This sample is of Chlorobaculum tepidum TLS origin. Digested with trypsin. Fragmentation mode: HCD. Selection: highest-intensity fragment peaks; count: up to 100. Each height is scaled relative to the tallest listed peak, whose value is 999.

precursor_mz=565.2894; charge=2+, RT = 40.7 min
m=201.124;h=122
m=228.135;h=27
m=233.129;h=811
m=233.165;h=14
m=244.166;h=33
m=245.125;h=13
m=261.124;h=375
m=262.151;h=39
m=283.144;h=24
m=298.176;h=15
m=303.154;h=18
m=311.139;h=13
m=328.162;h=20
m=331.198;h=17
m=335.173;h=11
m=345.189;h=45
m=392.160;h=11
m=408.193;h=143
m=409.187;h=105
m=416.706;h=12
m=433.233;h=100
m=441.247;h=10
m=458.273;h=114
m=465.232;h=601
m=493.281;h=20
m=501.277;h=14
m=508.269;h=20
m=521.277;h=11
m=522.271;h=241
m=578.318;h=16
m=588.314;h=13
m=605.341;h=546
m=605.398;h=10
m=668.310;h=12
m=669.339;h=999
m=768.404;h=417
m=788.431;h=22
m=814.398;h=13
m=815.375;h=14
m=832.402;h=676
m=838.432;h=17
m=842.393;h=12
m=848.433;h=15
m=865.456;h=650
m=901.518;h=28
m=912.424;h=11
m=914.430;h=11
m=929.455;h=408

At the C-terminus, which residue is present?
Arginine (R)

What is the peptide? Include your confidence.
{"SLPYFIM[Oxidation]SR": "firm"}

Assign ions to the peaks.
201.124 -> b2+, 233.129 -> internal-PY-CO, 245.125 -> y2-NH3+, 261.124 -> internal-PY, 262.151 -> y2+, 283.144 -> internal-YF-CO, 298.176 -> b3+, 311.139 -> internal-YF, 335.173 -> y5++, 345.189 -> y3-CH4SO+, 392.160 -> y3-NH3+, 408.193 -> y6-NH3++, 409.187 -> y3+, 416.706 -> y6++, 433.233 -> y7-CH4SO++, 458.273 -> y4-CH4SO+, 465.232 -> y7++, 521.277 -> internal-LPYF, 522.271 -> y4+, 605.341 -> y5-CH4SO+, 668.310 -> internal-PYFIM[Oxidation], 669.339 -> y5+, 768.404 -> y6-CH4SO+, 814.398 -> y6-H2O+, 815.375 -> y6-NH3+, 832.402 -> y6+, 865.456 -> y7-CH4SO+, 912.424 -> y7-NH3+, 929.455 -> y7+

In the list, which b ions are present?
b2 and b3.